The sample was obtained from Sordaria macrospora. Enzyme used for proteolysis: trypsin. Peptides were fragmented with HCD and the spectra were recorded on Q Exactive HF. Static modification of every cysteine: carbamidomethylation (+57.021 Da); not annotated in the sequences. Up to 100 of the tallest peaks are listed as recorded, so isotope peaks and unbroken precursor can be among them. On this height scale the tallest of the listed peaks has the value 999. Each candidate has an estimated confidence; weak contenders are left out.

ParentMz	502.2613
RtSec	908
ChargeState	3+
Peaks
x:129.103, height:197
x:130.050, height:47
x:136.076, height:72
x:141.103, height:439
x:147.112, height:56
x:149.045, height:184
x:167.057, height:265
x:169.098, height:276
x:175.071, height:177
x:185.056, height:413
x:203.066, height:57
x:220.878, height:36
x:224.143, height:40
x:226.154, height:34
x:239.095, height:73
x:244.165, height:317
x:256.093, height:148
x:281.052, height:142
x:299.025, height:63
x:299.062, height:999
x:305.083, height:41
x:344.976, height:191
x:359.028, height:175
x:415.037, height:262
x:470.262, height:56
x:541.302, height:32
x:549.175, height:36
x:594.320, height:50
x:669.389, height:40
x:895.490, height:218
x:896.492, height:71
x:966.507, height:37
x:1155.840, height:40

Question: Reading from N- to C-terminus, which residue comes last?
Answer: The residue is lysine (K).

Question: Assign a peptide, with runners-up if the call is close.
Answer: DSAPAPAPEKAPEPK
Confidence: 99%

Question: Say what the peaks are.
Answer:
147.112 → y1
244.165 → y2
470.262 → y4
541.302 → y5
669.389 → y6
895.490 → y8
966.507 → y9
203.066 → b2
129.103 → y1-H2O
226.154 → y2-H2O
185.056 → b2-H2O
256.093 → b3-H2O
175.071 → a2
594.320 → internal-PAPEKA
896.492 → y8 13C

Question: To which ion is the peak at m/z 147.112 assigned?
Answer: Ion: y1. m/z: 147.112. Corresponds to the last residue (K), charge 1+.

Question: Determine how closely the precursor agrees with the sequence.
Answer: By calculation the m/z is 502.2596, which means an error of +3.4 ppm.

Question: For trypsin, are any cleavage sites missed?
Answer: Missed cleavage count: 1; located after K10.